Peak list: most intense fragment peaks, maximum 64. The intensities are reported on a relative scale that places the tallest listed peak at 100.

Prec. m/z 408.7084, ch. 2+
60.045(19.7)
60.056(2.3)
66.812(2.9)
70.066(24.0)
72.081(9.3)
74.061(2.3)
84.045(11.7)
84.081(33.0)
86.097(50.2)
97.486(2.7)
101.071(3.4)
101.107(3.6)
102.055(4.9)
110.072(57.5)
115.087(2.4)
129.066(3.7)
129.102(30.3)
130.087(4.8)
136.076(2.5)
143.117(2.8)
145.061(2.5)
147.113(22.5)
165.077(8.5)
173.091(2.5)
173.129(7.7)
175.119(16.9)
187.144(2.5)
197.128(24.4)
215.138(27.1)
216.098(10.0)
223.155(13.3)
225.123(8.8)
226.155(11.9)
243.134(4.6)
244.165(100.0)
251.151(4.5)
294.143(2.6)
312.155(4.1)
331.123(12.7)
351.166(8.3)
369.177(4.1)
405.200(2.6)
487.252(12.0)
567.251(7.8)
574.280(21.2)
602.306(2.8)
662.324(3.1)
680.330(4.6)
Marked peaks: 244.165 [y2]; 86.097 [Imm-L/I]; 84.081 [Imm-K-17]; 129.102 [y1-18]; 215.138 [a2]; 70.066 [Imm-P]; 147.113 [y1]; 574.280 [y6]; 60.045 [Imm-S]; 331.123 [int. SGAD]; 487.252 [y5]; 226.155 [y2-18]; 84.045 [Imm-E-18]; 216.098 [int. SGA]; 225.123 [b2-18]; 102.055 [a1]; 130.087 [y1-17]; 243.134 [b2]; 312.155 [b3-18]; 369.177 [b4-18]; 129.066 [int. GA]; 101.107 [Imm-K]; 101.071 [int. GA-28]; 145.061 [int. SG]
Rank 1: EISGADPK (moderate); or ELSGADPK (very low)
These differ only by I and L, which have the same mass.

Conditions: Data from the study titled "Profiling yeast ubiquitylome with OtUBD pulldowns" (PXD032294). The sample was sourced from Saccharomyces cerevisiae. Experimental condition: material: whole cell lysate, affinity pulldown eluate; medium: YPD; time: mid-exponential phase. Enzymatic digestion was performed using trypsin. The peptides were measured on Q Exactive.